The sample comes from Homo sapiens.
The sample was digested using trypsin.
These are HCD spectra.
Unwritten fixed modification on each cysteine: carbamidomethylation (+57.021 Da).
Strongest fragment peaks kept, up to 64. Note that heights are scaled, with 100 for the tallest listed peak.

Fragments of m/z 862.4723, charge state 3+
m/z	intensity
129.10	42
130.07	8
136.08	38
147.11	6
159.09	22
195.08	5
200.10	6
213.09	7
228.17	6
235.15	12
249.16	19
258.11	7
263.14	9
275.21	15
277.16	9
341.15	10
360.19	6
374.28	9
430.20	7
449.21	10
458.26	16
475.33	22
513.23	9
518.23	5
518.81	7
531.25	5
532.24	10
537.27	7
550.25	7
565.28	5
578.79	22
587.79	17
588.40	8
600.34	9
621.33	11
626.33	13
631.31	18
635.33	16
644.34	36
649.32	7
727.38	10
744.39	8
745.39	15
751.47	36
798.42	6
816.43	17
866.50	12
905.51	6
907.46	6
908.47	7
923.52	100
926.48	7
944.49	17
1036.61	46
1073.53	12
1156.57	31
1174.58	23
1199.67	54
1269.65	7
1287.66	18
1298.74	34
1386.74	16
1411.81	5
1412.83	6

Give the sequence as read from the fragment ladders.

Precursor: m/z 862.4723; charge: 3+; neutral mass: 2584.395 Da.

Series: y; read from: C-terminus; start: water plus a proton (19.018):
y1 147.11: +128.09 = K
y2 275.21: +128.10 = K
y3 374.28: +99.07 = V
y4 475.33: +101.05 = T
y6 751.47: +276.14 = tentatively L/I + Y, order unknown
y7 866.50: +115.03 = D
y8 923.52: +57.02 = G
y9 1036.61: +113.09 = L/I
y10 1199.67: +163.06 = Y
y11 1298.74: +99.07 = V
Subtract the last y ion from the whole peptide (MH+): 1286.66 = residues not identified by this step

Series: b; read from: N-terminus; start: a proton (1.007):
b? 458.26: +457.25 = residues not identified by this step
b? 644.34: +186.08 = W
b? 745.39: +101.05 = T
b? 816.43: +71.04 = A
b? 944.49: +128.06 = Q
b? 1073.53: +129.04 = E
b? 1174.58: +101.05 = T
b? 1287.66: +113.08 = L/I
b? 1386.74: +99.08 = V

From these steps alone: [457.25 Da]WTAQETLVYLGD[276.14 Da]TVKK. Mass does not tell L from I, so L stands for either.

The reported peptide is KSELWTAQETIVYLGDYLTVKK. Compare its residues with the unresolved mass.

KSEL weighs 457.254, for the gap of 457.25.
YL weighs 276.147, for the gap of 276.14.
The whole peptide comes to 2584.379 Da, against 2584.395 measured.

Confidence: 99%
Assignments: y1-H2O = 129.10; immonium Y = 136.08; y1 = 147.11; immonium W = 159.09; internal AQ = 200.10; internal VK = 228.17; internal VY-CO = 235.15; internal YL-CO = 249.16; internal QE = 258.11; internal VY = 263.14; y2 = 275.21; internal YL = 277.16; y3 = 374.28; internal TAQE = 430.20; internal YLGD = 449.21; b4 = 458.26; y4 = 475.33; y9++ = 518.81; b9++ = 537.27; b10-H2O++ = 578.79; b10++ = 587.79; y10++ = 600.34; b11-H2O++ = 635.33; b5 = 644.34; b6-H2O = 727.38; b6 = 745.39; y6 = 751.47; b7-H2O = 798.42; b7 = 816.43; y7 = 866.50; y8-H2O = 905.51; y8 = 923.52; b8-H2O = 926.48; b8 = 944.49; y9 = 1036.61; b9 = 1073.53; b10-H2O = 1156.57; b10 = 1174.58; y10 = 1199.67; b11-H2O = 1269.65; b11 = 1287.66; y11 = 1298.74; b12 = 1386.74